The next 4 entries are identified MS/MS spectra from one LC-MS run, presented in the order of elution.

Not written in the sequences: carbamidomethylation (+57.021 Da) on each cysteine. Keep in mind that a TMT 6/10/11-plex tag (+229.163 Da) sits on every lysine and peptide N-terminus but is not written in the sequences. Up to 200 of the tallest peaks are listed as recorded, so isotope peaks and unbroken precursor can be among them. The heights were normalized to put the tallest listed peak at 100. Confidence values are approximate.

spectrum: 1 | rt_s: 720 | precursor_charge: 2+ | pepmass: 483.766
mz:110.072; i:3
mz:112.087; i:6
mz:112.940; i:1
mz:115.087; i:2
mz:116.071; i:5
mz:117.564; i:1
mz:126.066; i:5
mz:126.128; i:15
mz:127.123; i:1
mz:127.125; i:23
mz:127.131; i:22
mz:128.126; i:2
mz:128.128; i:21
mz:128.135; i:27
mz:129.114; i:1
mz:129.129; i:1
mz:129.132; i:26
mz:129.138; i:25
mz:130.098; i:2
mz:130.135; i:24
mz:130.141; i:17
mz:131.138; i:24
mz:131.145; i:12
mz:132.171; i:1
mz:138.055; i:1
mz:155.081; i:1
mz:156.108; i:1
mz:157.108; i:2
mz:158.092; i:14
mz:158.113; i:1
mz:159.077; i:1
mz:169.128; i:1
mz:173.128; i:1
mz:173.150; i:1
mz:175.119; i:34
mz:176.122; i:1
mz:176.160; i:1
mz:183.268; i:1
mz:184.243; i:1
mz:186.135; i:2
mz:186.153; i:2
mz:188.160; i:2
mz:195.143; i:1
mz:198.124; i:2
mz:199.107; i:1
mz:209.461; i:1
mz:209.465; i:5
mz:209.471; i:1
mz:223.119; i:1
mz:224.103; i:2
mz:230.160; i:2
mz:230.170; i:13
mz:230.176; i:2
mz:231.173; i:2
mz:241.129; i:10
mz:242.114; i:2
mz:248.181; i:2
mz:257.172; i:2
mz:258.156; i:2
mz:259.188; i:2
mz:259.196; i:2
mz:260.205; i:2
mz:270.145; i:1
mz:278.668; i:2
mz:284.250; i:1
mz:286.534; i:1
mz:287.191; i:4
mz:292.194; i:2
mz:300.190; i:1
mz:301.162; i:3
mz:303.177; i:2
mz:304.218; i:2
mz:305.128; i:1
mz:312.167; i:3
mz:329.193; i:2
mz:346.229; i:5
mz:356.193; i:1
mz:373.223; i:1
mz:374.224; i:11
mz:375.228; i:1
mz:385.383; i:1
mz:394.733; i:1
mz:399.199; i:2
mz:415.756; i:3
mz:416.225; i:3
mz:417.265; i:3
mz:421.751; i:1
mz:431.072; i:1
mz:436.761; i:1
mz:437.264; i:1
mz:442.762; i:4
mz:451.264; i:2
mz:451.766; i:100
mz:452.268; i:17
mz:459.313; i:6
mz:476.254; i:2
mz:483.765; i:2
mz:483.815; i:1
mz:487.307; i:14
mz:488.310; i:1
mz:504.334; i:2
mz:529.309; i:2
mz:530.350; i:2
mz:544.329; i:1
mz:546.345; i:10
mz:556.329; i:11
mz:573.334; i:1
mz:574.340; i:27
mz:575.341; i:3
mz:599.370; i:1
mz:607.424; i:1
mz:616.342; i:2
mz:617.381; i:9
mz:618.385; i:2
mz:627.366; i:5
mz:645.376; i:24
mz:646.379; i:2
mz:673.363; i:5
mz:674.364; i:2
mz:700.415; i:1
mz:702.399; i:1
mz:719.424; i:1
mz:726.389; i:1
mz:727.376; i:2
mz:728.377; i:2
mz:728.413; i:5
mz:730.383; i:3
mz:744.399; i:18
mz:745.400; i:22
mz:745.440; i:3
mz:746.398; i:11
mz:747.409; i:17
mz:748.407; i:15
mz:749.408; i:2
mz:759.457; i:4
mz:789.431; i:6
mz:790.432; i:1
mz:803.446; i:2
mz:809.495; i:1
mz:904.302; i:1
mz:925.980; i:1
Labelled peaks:
- 112.087: imm. R-NH3
- 126.128: reporter ion
- 127.123: reporter ion
- 127.125: reporter ion
- 127.131: reporter ion
- 128.126: reporter ion
- 128.128: reporter ion
- 128.135: reporter ion
- 129.114: imm. R
- 129.129: reporter ion
- 129.132: reporter ion
- 129.138: reporter ion
- 130.135: reporter ion
- 130.141: reporter ion
- 131.138: reporter ion
- 131.145: reporter ion
- 157.108: y1-H2O
- 158.092: y1-NH3
- 175.119: y1
- 176.122: y1 isotope
- 230.170: cleaved tag
- 231.173: cleaved tag isotope
- 258.156: y2-CH4SO
- 259.196: a1
- 287.191: b1
- 305.128: y2-NH3
- 329.193: y3-CH4SO
- 346.229: a2
- 374.224: b2
- 375.228: b2 isotope
- 416.225: y4-CH4SO
- 451.766: parent-CH4SO++
- 452.268: parent-CH4SO++ isotope
- 459.313: a3
- 483.765: parent++
- 487.307: b3
- 488.310: b3 isotope
- 529.309: y5-CH4SO
- 546.345: a4
- 556.329: b4-H2O
- 574.340: b4
- 575.341: b4 isotope
- 616.342: y6-CH4SO
- 617.381: a5
- 618.385: a5 isotope
- 627.366: b5-H2O
- 645.376: b5
- 646.379: b5 isotope
- 728.413: b6-CH4SO
Peptide call: GSLSAM(ox)R [98%]

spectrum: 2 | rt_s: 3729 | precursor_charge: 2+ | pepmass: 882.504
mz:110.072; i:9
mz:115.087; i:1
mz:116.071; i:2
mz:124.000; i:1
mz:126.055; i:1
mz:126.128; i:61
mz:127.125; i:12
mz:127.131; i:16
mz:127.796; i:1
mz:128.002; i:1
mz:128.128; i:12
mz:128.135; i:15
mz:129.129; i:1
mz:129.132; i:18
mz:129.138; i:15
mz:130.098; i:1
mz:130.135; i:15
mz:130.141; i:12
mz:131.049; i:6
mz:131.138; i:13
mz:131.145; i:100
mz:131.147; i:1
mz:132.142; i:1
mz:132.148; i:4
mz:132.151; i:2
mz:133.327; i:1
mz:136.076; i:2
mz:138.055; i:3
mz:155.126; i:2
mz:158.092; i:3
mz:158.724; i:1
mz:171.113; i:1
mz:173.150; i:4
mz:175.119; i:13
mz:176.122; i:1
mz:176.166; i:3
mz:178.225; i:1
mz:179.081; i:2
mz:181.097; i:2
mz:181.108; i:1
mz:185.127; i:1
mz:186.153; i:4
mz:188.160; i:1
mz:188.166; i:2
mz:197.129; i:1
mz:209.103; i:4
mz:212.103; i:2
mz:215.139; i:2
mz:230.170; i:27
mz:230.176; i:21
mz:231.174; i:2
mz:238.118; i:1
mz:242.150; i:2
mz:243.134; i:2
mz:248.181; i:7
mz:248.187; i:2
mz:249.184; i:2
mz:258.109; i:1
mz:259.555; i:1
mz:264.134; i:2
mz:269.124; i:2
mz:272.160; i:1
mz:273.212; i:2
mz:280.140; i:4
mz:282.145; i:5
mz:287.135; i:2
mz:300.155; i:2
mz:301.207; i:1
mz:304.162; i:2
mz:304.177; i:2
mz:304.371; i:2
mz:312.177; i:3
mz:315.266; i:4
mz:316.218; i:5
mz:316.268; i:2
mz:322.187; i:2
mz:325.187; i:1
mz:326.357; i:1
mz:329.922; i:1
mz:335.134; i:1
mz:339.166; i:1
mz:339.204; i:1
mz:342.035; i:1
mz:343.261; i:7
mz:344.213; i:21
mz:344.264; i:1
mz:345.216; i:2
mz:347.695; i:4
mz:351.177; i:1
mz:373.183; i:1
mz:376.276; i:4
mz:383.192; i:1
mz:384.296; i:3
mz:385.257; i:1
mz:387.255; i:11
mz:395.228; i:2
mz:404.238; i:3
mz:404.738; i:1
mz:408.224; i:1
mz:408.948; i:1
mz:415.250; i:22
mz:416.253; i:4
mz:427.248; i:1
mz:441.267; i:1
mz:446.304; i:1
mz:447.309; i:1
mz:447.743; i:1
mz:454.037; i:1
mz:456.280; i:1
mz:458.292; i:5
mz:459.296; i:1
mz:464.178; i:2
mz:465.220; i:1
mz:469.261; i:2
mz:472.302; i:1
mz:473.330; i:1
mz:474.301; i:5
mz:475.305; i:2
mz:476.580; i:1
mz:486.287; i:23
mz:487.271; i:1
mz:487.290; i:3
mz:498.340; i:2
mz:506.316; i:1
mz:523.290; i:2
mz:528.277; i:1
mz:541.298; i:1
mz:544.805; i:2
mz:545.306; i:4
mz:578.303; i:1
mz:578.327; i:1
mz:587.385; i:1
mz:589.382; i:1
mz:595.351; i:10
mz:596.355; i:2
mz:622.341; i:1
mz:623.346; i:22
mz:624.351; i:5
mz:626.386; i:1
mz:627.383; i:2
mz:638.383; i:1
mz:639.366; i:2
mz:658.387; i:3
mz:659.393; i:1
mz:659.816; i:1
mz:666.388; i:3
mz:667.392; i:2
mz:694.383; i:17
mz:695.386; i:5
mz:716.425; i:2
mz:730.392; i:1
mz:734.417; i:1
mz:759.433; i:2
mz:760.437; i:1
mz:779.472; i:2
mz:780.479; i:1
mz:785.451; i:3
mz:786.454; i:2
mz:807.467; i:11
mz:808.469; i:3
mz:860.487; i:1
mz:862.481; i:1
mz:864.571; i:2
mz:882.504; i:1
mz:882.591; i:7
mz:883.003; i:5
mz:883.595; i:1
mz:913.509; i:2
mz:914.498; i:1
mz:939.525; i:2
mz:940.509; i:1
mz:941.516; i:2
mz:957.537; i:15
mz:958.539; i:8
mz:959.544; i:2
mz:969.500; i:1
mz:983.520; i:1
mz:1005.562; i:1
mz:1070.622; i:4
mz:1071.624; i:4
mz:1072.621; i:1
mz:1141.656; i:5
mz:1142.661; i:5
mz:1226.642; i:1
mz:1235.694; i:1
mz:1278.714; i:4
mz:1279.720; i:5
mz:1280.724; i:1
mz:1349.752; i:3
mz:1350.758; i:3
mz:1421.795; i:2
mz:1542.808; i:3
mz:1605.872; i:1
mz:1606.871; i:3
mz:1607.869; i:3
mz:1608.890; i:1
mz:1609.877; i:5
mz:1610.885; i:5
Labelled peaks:
- 110.072: imm. H
- 126.128: reporter ion
- 127.125: reporter ion
- 127.131: reporter ion
- 128.128: reporter ion
- 128.135: reporter ion
- 129.129: reporter ion
- 129.132: reporter ion
- 129.138: reporter ion
- 130.135: reporter ion
- 130.141: reporter ion
- 131.138: reporter ion
- 131.145: reporter ion
- 131.147: reporter ion
- 132.142: reporter ion isotope
- 132.148: reporter ion isotope
- 158.092: y1-NH3
- 171.113: internal LG
- 175.119: y1
- 176.122: y1 isotope
- 181.108: internal AH-CO
- 185.127: internal AL
- 197.129: internal TL-H2O
- 209.103: internal AH
- 215.139: internal TL
- 230.170: cleaved tag
- 231.174: cleaved tag isotope
- 242.150: internal LGA
- 243.134: internal LE
- 272.160: internal TLG
- 280.140: internal AAH
- 282.145: internal PTT-H2O
- 287.135: y2-NH3
- 300.155: internal PTT
- 304.162: y2
- 316.218: a1
- 322.187: internal HAL
- 344.213: b1
- 345.216: b1 isotope
- 351.177: internal AAHA
- 387.255: a2
- 415.250: b2
- 416.253: b2 isotope
- 458.292: a3
- 459.296: a3 isotope
- 469.261: b3-NH3
- 486.287: b3
- 487.290: b3 isotope
- 528.277: y5-NH3
- 541.298: internal PTTLGA
- 544.805: b9-H2O++
- 545.306: y5
- 595.351: a4
- 596.355: a4 isotope
- 623.346: b4
- 624.351: b4 isotope
- 658.387: y6
- 659.393: y6 isotope
- 666.388: a5
- 667.392: a5 isotope
- 694.383: b5
- 695.386: b5 isotope
- 759.433: y7
- 760.437: y7 isotope
- 779.472: a6
- 780.479: a6 isotope
- 807.467: b6
- 808.469: b6 isotope
- 860.487: y8
- 882.504: parent++
- 939.525: y9-H2O
- 940.509: y9-NH3
- 957.537: y9
- 958.539: y9 isotope
- 959.544: y9 2nd isotope
- 1005.562: b8
- 1070.622: y10
- 1071.624: y10 isotope
- 1072.621: y10 2nd isotope
- 1141.656: y11
- 1142.661: y11 isotope
- 1278.714: y12
- 1279.720: y12 isotope
- 1280.724: y12 2nd isotope
- 1349.752: y13
- 1350.758: y13 isotope
Peptide call: NAAHALPTTLGALER [99%]

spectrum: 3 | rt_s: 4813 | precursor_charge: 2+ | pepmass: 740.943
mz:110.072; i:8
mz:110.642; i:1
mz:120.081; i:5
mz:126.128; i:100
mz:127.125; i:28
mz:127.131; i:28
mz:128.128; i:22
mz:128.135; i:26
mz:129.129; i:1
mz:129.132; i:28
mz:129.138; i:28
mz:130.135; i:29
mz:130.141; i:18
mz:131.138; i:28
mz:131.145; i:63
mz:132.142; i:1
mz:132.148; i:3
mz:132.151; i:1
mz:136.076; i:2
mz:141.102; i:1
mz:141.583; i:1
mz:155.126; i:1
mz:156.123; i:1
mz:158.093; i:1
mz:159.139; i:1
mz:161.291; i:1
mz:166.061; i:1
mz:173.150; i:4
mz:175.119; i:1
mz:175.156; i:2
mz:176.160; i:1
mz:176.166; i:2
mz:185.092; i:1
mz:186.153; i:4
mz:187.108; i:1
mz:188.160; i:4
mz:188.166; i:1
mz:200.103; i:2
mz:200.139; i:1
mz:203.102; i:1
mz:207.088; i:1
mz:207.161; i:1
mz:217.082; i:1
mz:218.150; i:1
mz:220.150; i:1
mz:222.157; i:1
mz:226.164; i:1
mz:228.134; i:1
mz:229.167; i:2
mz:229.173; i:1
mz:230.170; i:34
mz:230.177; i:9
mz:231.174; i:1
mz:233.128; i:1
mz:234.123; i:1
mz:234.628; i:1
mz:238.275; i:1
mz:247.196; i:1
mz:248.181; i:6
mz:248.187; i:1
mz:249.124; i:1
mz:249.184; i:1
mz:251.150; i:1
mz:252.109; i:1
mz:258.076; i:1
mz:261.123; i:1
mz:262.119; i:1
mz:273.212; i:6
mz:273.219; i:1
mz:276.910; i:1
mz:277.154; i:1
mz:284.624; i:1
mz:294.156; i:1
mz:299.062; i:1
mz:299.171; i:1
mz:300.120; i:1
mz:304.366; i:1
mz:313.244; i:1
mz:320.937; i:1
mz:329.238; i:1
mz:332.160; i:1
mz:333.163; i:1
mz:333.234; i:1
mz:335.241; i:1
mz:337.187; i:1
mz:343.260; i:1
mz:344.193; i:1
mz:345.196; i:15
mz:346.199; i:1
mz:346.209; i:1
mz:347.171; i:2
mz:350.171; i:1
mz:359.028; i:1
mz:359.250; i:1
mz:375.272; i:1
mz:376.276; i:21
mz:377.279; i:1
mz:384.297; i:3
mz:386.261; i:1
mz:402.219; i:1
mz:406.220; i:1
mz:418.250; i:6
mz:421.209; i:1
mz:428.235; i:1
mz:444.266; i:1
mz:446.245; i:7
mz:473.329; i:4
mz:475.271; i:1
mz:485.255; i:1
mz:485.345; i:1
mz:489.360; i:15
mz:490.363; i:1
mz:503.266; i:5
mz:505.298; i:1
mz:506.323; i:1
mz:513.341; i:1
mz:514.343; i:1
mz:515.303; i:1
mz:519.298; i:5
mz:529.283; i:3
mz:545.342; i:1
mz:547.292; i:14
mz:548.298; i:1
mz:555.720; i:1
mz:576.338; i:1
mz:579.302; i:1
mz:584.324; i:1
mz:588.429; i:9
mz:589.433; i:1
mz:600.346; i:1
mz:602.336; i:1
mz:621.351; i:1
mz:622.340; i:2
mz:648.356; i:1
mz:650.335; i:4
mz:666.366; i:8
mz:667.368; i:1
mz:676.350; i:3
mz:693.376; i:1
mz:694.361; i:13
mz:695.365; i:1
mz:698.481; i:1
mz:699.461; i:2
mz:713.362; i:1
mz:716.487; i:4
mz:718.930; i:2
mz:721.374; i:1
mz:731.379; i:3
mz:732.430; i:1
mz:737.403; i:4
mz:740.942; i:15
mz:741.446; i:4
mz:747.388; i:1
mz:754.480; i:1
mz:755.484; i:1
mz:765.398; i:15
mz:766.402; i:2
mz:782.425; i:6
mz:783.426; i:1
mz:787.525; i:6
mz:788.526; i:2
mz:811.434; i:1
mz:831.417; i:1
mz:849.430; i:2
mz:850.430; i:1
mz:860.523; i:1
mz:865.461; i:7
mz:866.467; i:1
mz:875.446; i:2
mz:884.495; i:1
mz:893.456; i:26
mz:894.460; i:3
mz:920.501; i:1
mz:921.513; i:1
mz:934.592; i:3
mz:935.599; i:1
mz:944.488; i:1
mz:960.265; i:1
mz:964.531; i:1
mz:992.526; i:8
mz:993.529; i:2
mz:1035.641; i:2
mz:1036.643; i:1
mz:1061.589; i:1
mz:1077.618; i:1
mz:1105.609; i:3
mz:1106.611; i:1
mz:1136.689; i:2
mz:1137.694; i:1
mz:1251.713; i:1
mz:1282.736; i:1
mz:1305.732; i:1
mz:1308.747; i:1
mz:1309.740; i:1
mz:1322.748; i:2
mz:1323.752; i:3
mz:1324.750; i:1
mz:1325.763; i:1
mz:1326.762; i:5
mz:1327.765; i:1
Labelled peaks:
- 120.081: imm. F
- 126.128: reporter ion
- 127.125: reporter ion
- 127.131: reporter ion
- 128.128: reporter ion
- 128.135: reporter ion
- 129.129: reporter ion
- 129.132: reporter ion
- 129.138: reporter ion
- 130.135: reporter ion
- 130.141: reporter ion
- 131.138: reporter ion
- 131.145: reporter ion
- 132.142: reporter ion isotope
- 132.148: reporter ion isotope
- 185.092: internal TT-H2O
- 200.103: internal AQ
- 200.139: internal QV-CO
- 203.102: internal TT
- 228.134: internal QV
- 230.170: cleaved tag
- 231.174: cleaved tag isotope
- 249.124: internal TF
- 299.171: internal AQV
- 332.160: internal TTF-H2O
- 345.196: b1
- 346.199: b1 isotope
- 347.171: internal FAQ
- 350.171: internal TTF
- 359.250: y1-NH3
- 376.276: y1
- 377.279: y1 isotope
- 418.250: a2
- 421.209: internal TTFA
- 428.235: b2-H2O
- 446.245: b2
- 489.360: y2
- 490.363: y2 isotope
- 519.298: a3
- 529.283: b3-H2O
- 547.292: b3
- 548.298: b3 isotope
- 588.429: y3
- 589.433: y3 isotope
- 666.366: a4
- 667.368: a4 isotope
- 676.350: b4-H2O
- 694.361: b4
- 695.365: b4 isotope
- 698.481: y4-H2O
- 699.461: y4-NH3
- 716.487: y4
- 732.430: parent-NH3++
- 737.403: a5
- 740.942: parent++
- 741.446: parent++ isotope
- 747.388: b5-H2O
- 765.398: b5
- 766.402: b5 isotope
- 787.525: y5
- 788.526: y5 isotope
- 865.461: a6
- 866.467: a6 isotope
- 875.446: b6-H2O
- 893.456: b6
- 894.460: b6 isotope
- 934.592: y6
- 935.599: y6 isotope
- 964.531: a7
- 992.526: b7
- 993.529: b7 isotope
- 1035.641: y7
- 1036.643: y7 isotope
- 1077.618: a8
- 1105.609: b8
- 1106.611: b8 isotope
- 1136.689: y8
- 1137.694: y8 isotope
Peptide call: DTTFAQVLK [99%]

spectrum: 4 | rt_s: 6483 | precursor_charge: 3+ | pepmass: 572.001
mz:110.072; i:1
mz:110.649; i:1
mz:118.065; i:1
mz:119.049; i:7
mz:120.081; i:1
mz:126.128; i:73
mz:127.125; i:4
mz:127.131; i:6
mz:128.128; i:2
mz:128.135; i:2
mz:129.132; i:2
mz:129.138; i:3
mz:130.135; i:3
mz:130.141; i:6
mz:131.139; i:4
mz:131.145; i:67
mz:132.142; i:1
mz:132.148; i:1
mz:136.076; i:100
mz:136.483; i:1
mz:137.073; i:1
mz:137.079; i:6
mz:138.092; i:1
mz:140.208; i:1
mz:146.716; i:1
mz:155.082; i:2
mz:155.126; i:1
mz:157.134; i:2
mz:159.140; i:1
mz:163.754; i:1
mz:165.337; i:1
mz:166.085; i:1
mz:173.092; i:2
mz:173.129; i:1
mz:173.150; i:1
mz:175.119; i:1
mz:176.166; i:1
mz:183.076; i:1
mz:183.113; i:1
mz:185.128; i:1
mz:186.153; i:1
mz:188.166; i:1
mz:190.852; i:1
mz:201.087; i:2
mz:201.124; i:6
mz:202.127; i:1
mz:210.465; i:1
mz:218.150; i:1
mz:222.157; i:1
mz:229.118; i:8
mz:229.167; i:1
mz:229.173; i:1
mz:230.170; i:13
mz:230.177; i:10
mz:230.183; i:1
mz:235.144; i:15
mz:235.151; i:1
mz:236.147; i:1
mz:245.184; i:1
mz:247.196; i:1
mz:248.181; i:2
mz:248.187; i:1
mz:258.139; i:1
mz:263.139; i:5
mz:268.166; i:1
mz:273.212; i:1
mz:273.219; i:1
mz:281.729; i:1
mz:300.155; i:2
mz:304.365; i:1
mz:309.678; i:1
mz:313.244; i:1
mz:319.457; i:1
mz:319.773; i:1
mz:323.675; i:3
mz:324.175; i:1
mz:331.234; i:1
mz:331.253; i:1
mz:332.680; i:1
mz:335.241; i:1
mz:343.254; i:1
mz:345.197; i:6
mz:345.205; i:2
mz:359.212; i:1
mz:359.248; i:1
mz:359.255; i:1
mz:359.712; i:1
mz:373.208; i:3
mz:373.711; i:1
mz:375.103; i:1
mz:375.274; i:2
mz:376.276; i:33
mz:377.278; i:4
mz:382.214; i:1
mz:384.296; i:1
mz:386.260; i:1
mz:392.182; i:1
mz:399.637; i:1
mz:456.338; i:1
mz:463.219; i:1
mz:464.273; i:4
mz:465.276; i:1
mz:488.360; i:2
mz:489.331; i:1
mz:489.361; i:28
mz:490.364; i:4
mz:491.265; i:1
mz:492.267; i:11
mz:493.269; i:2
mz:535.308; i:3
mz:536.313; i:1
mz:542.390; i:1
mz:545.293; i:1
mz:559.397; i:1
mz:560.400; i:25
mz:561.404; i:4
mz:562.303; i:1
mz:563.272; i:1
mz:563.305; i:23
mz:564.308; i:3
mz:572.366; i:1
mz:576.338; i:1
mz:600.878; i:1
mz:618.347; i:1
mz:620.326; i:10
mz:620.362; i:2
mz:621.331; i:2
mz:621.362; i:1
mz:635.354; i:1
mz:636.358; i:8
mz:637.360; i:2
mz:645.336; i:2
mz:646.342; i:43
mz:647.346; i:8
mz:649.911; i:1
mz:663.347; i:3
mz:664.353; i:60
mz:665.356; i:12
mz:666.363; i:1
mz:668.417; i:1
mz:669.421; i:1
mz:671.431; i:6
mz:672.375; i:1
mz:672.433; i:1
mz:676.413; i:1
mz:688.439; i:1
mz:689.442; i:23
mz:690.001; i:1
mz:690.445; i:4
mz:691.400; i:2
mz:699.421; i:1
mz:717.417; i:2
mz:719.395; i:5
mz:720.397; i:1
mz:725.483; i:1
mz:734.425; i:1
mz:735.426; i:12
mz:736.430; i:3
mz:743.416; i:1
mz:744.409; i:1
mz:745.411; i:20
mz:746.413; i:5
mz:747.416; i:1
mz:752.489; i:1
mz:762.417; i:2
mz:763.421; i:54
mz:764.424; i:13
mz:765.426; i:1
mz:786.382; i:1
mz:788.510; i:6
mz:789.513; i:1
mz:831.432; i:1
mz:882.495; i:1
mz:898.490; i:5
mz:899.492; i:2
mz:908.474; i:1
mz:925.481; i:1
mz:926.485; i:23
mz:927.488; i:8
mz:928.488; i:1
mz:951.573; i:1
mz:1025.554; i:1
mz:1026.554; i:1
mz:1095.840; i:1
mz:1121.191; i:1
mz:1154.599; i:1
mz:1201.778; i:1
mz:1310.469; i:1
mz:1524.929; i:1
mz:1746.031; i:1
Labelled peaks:
- 120.081: imm. F
- 126.128: reporter ion
- 127.125: reporter ion
- 127.131: reporter ion
- 128.128: reporter ion
- 128.135: reporter ion
- 129.132: reporter ion
- 129.138: reporter ion
- 130.135: reporter ion
- 130.141: reporter ion
- 131.139: reporter ion
- 131.145: reporter ion
- 132.142: reporter ion isotope
- 132.148: reporter ion isotope
- 136.076: imm. Y
- 137.079: imm. Y isotope
- 155.082: internal AT-H2O
- 157.134: internal AI-CO
- 173.092: internal AT
- 173.129: internal TV-CO
- 183.076: internal EA-H2O
- 183.113: internal TV-H2O
- 185.128: internal AI
- 201.087: internal EA
- 201.124: internal TV
- 202.127: internal TV isotope
- 229.118: internal VE
- 230.170: cleaved tag
- 235.144: internal VY-CO
- 236.147: internal VY-CO isotope
- 245.184: y2++
- 263.139: internal VY
- 300.155: internal VEA
- 345.197: b1
- 359.248: y1-NH3
- 376.276: y1
- 377.278: y1 isotope
- 392.182: internal YVE
- 463.219: internal YVEA
- 464.273: a2
- 465.276: a2 isotope
- 489.361: y2
- 490.364: y2 isotope
- 492.267: b2
- 493.269: b2 isotope
- 535.308: a3
- 536.313: a3 isotope
- 542.390: y3-H2O
- 545.293: b3-H2O
- 560.400: y3
- 561.404: y3 isotope
- 563.305: b3
- 564.308: b3 isotope
- 636.358: a4
- 637.360: a4 isotope
- 646.342: b4-H2O
- 647.346: b4-H2O isotope
- 664.353: b4
- 665.356: b4 isotope
- 666.363: b4 2nd isotope
- 671.431: y4-H2O
- 672.433: y4-H2O isotope
- 689.442: y4
- 690.445: y4 isotope
- 735.426: a5
- 736.430: a5 isotope
- 745.411: b5-H2O
- 746.413: b5-H2O isotope
- 747.416: b5-H2O 2nd isotope
- 763.421: b5
- 764.424: b5 isotope
- 765.426: b5 2nd isotope
- 788.510: y5
- 789.513: y5 isotope
- 898.490: a6
- 899.492: a6 isotope
- 908.474: b6-H2O
- 926.485: b6
- 927.488: b6 isotope
- 928.488: b6 2nd isotope
- 951.573: y6
- 1025.554: b7
- 1026.554: b7 isotope
- 1154.599: b8
Peptide call: DFATVYVEAIK [99%]

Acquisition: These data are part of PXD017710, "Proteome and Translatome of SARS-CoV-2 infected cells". The material is from Homo sapiens. The sample: run type: fraction series; material: cells; fraction: 5. Proteins were subjected to digestion with trypsin. Peptides were fragmented with HCD and the spectra were recorded on Q Exactive HF.